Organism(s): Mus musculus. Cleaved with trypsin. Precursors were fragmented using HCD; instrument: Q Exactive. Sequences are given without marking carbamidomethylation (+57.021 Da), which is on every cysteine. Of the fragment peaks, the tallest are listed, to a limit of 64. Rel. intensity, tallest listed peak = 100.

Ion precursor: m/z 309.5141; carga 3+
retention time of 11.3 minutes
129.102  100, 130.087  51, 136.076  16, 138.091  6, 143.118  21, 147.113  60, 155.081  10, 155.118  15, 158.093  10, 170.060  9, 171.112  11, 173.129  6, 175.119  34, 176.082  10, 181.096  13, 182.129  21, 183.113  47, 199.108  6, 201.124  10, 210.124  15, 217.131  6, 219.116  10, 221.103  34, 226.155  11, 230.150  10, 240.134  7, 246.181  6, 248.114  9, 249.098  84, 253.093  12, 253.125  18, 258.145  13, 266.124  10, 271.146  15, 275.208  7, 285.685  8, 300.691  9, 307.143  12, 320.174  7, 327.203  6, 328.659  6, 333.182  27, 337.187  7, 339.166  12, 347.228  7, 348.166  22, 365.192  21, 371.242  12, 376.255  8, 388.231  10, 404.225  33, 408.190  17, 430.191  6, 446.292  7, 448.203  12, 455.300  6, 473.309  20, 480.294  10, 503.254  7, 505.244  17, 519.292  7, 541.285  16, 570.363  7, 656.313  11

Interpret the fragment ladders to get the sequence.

The precursor ion (m/z 309.5141, charge 3+) has a neutral mass of 925.520 Da.

We read the y series from the C-terminus, starting from water plus a proton (19.018):
y1 147.113: +128.095 = K
y2 275.208: +128.095 = K
y3 376.255: +101.047 = T
y4 473.309: +97.054 = P
y5 570.363: +97.054 = P
Step from the last y ion to MH+: 356.16 = a gap (residues unknown)

These steps get as far as [gap 356.16]PPTKK, leaving the gaps open.

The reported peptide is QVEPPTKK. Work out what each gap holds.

QVE weighs 356.170, for the gap of 356.16.
Peptide mass: 925.523 Da (calculated).

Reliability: 99%
Fragment assignments:
| m/z | ion |
|---|---|
| 129.102 | y1-H2O+ |
| 130.087 | y1-NH3+ |
| 147.113 | y1+ |
| 210.124 | b2-H2O+ |
| 275.208 | y2+ |
| 285.685 | y5++ |
| 339.166 | b3-H2O+ |
| 376.255 | y3+ |
| 455.300 | y4-H2O+ |
| 473.309 | y4+ |
| 570.363 | y5+ |